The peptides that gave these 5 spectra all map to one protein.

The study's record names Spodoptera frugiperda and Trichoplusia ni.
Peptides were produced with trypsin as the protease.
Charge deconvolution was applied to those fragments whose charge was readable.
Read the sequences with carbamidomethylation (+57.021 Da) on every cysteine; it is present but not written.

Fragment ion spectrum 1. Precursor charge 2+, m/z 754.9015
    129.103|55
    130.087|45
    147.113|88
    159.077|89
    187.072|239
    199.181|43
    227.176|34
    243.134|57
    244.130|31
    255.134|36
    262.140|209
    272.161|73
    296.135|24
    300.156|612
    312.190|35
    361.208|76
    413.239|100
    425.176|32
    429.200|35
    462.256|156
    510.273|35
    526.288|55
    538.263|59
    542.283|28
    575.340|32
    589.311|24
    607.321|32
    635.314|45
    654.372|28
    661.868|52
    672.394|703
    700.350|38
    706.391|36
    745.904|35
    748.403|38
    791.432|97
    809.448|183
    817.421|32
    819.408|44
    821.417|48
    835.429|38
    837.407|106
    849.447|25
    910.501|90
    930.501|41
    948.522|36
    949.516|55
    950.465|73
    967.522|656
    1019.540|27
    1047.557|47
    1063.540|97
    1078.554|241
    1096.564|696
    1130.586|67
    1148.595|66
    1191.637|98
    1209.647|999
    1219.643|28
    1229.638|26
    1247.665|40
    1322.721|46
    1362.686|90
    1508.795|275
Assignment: DAILEGTHPITVDK (99%)
Peak labels: 147.11: y1, 262.14: y2, 361.21: y3, 462.26: y4, 575.34: y5, 672.39: y6, 809.45: y7, 910.50: y8, 967.52: y9, 1096.56: y10, 1209.65: y11, 1322.72: y12, 661.87: y12++, 187.07: b2, 300.16: b3, 413.24: b4, 542.28: b5, 700.35: b7, 837.41: b8, 1047.56: b10, 1148.60: b11, 1247.67: b12, 1362.69: b13, 129.10: y1-H2O, 130.09: y1-NH3, 244.13: y2-H2O, 949.52: y9-H2O, 1078.55: y10-H2O, 1191.64: y11-H2O, 819.41: b8-H2O, 1130.59: b11-H2O, 159.08: a2, 272.16: a3, 745.90: p-H2O++, 1508.80: p, 199.18: int(IL-CO), 227.18: int(IL), 243.13: int(LE), 296.14: int(GTH), 312.19: int(PIT), 425.18: int(EGTH), 526.29: int(PITVD)

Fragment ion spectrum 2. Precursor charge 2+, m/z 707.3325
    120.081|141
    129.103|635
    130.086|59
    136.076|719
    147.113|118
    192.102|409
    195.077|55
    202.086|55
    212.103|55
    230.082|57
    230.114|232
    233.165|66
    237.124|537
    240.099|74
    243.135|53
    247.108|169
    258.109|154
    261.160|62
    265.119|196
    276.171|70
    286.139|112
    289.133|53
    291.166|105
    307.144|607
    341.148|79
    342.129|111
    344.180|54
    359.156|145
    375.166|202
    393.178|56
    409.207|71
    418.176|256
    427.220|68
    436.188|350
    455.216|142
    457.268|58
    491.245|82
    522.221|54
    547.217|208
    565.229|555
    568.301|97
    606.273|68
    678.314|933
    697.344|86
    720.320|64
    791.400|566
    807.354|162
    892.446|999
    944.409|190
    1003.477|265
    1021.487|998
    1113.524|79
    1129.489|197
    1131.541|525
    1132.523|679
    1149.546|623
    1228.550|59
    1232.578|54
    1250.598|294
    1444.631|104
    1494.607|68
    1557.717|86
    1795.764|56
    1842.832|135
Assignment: YTQETLLEECK (99%)
Peak labels: 147.11: y1, 307.14: y2, 436.19: y3, 565.23: y4, 678.31: y5, 791.40: y6, 892.45: y7, 1021.49: y8, 1149.55: y9, 1250.60: y10, 265.12: b2, 393.18: b3, 522.22: b4, 129.10: y1-H2O, 130.09: y1-NH3, 289.13: y2-H2O, 418.18: y3-H2O, 547.22: y4-H2O, 1003.48: y8-H2O, 1131.54: y9-H2O, 1132.52: y9-NH3, 1232.58: y10-H2O, 247.11: b2-H2O, 375.17: b3-H2O, 237.12: a2, 212.10: int(TQ-H2O), 230.11: int(TQ), 240.10: int(QE-H2O), 243.14: int(LE), 258.11: int(QE), 341.15: int(TQE-H2O), 344.18: int(ETL), 359.16: int(TQE), 457.27: int(ETLL), 136.08: Y immonium

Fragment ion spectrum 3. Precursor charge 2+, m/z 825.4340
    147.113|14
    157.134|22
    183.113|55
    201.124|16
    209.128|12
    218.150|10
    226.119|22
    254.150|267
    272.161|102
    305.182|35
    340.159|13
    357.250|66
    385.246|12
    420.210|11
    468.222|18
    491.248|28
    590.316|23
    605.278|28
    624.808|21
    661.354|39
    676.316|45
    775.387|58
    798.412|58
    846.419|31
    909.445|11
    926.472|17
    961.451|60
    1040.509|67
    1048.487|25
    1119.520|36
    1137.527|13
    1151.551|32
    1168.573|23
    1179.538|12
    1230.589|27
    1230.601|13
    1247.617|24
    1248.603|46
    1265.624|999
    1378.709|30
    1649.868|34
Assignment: LSAIPQNQHAVADSAK (99%)
Peak labels: 147.11: y1, 218.15: y2, 305.18: y3, 420.21: y4, 491.25: y5, 590.32: y6, 661.35: y7, 798.41: y8, 926.47: y9, 1040.51: y10, 1168.57: y11, 1265.62: y12, 1378.71: y13, 201.12: b2, 272.16: b3, 385.25: b4, 909.45: y9-NH3, 1151.55: y11-NH3, 1247.62: y12-H2O, 1248.60: y12-NH3, 624.81: y12-NH3++, 183.11: b2-H2O, 254.15: b3-H2O, 357.25: a4, 1649.87: p, 226.12: int(PQ), 340.16: int(PQN), 468.22: int(PQNQ), 605.28: int(PQNQH), 676.32: int(PQNQHA)

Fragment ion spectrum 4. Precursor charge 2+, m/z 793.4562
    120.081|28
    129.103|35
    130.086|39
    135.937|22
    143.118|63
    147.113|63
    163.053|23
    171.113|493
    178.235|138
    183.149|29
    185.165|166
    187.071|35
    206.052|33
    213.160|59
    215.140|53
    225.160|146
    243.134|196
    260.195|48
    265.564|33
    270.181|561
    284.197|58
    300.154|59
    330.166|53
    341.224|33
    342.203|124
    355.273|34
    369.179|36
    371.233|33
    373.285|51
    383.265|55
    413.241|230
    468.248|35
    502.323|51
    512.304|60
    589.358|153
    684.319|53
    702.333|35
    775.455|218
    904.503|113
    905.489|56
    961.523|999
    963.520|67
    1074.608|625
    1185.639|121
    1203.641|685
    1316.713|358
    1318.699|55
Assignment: VAVIELGESVSELIK (99%)
Peak labels: 147.11: y1, 260.20: y2, 373.29: y3, 502.32: y4, 589.36: y5, 775.46: y7, 904.50: y8, 961.52: y9, 1074.61: y10, 1203.64: y11, 1316.71: y12, 171.11: b2, 270.18: b3, 383.27: b4, 512.30: b5, 129.10: y1-H2O, 130.09: y1-NH3, 355.27: y3-H2O, 1185.64: y11-H2O, 143.12: a2, 185.17: int(VI-CO), 187.07: int(GE), 213.16: int(VI), 215.14: int(IE-CO), 243.13: int(IE), 284.20: int(AVI), 300.15: int(ELG), 330.17: int(SEL), 342.20: int(VIE), 413.24: int(AVIE)

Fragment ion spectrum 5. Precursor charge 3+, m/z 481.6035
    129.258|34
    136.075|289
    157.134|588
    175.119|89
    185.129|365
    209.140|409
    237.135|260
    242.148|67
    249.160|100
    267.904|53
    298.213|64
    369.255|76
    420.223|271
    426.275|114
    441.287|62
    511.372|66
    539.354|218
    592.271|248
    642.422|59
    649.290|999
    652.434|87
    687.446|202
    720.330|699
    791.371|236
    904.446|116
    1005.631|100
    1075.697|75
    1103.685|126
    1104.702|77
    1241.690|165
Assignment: ALLAAVLAAGGDSSAR (99%)
Peak labels: 175.12: y1, 420.22: y4, 592.27: y6, 649.29: y7, 720.33: y8, 791.37: y9, 904.45: y10, 185.13: b2, 298.21: b3, 369.26: b4, 539.35: b6, 652.43: b7, 157.13: a2, 242.15: int(AAV)

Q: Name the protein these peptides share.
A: Talin-1 isoform X1 (LOC113499982, A0A7E5W6Y1, Trichoplusia ni).